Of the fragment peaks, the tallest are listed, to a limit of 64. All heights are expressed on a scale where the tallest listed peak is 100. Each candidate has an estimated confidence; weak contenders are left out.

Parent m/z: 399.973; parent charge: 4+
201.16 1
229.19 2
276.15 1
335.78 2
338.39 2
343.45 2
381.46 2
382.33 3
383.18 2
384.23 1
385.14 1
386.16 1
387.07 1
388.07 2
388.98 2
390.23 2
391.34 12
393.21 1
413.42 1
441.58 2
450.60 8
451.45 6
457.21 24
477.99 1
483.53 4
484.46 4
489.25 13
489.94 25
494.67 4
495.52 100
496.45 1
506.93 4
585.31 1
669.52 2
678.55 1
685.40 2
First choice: IDNNKLTISGKHEK
Estimated probability: 99%
Modifications: none; Formula: C68H117N21O23; Matched intensity: 49%; Backbone bonds with an ion: 5 of 13; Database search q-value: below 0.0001; Observed mass: 1595.863 Da
Annotation: 229.19 = b2; 450.60 = y8^2+; 484.46 = b13^3+; 495.52 = y13^3+; 506.93 = y9^2+

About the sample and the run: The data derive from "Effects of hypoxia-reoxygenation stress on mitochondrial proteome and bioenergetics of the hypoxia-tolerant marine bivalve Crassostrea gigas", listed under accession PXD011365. Taxonomy: Magallana gigas. Recorded for this sample: material: gill mitochondria; extract: phosphoprotein-enriched mitochondrial proteins. Enzyme used for proteolysis: trypsin. Fragments were measured at unit resolution, so match them within 0.5 m/z.